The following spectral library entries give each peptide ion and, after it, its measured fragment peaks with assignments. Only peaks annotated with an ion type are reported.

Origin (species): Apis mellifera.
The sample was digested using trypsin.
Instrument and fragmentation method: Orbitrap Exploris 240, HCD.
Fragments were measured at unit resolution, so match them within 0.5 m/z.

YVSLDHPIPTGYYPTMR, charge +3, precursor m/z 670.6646
<pre>
175.21=18 = y1
235.21=100 = a2
263.22=18 = b2
487.24=9 = y4-NH3
504.31=43 = y4
505.24=16 = y4 iso1
667.34=13 = y5
887.46=15 = y7
888.35=9 = y7 iso1
988.58=12 = y8
1085.59=35 = y9
1086.65=24 = y9 iso1
1295.69=33 = y11
1296.75=23 = y11 iso1
</pre>
How sure: 99%

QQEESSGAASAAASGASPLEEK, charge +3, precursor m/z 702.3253
<pre>
147.19=29 = y1
240.22=50 = b2-NH3
257.21=21 = b2
258.26=27 = y2-H2O or b4^2
276.24=32 = y2
358.23=22 = a3
369.21=37 = b3-NH3
387.24=37 = y7^2 or y3-H2O
405.30=30 = y3
498.28=27 = b4-NH3
602.39=19 = b5
615.37=100 = y5
616.44=38 = y5 iso1
728.36=21 = b7-H2O
746.36=28 = b7
773.44=17 = y7
817.43=33 = b8
830.52=76 = y8
831.51=41 = y8 iso1
917.59=88 = y9
918.49=34 = y9 iso1
957.46=44 = b10-H2O
988.56=51 = y10
989.57=28 = y10 iso1
1059.61=30 = y11
1060.62=22 = y11 iso1
</pre>
How sure: 99%

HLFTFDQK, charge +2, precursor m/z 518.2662
<pre>
120.22=24 = F immonium
129.17=40 = y1-H2O
147.20=22 = y1
223.23=100 = a2
233.20=7 = b2-H2O
251.21=87 = b2
257.21=32 = y2-H2O
258.21=56 = y2-NH3
275.20=21 = y2
373.17=5 = y3-NH3
380.24=24 = b3-H2O
381.23=6 = b3-H2O iso1
390.25=15 = y3
391.18=5 = y3 iso1
398.32=10 = b3
399.19=4 = b3 iso1
481.35=13 = b4-H2O
482.24=4 = b4-H2O iso1
499.28=8 = b4
537.27=7 = y4
621.36=4 = y5-NH3
638.36=10 = y5
646.38=5 = b5
743.31=4 = b6-H2O
761.43=13 = b6
762.44=4 = b6 iso1
785.42=20 = y6
786.42=7 = y6 iso1
898.55=9 = y7
899.51=5 = y7 iso1
</pre>
How sure: 99%

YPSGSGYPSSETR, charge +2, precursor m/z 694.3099
<pre>
157.23=30 = y1-H2O
175.24=27 = y1
233.21=65 = a2
259.21=12 = y2-NH3
261.19=44 = b2
276.25=50 = y2
330.27=12 = b3-H2O
348.18=12 = b3
659.36=11 = y6-NH3
676.43=100 = y6
685.38=11 = p-H2O^2
896.55=15 = y8 or b9
1127.69=14 = y11
</pre>
How sure: 99%

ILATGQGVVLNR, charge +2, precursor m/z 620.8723
<pre>
157.16=10 = y1-H2O
175.25=16 = y1
199.23=100 = a2
227.21=63 = b2
272.21=11 = y2-NH3
289.22=9 = y2
298.25=10 = b3
385.26=9 = y3-NH3
402.30=12 = y3
501.41=21 = y4
657.44=36 = y6
658.45=9 = y6 iso1
785.56=10 = y7
842.56=31 = y8
943.62=27 = y9
944.62=14 = y9 iso1
996.62=10 = y10-H2O
1014.69=48 = y10
1015.61=20 = y10 iso1
</pre>
How sure: 99%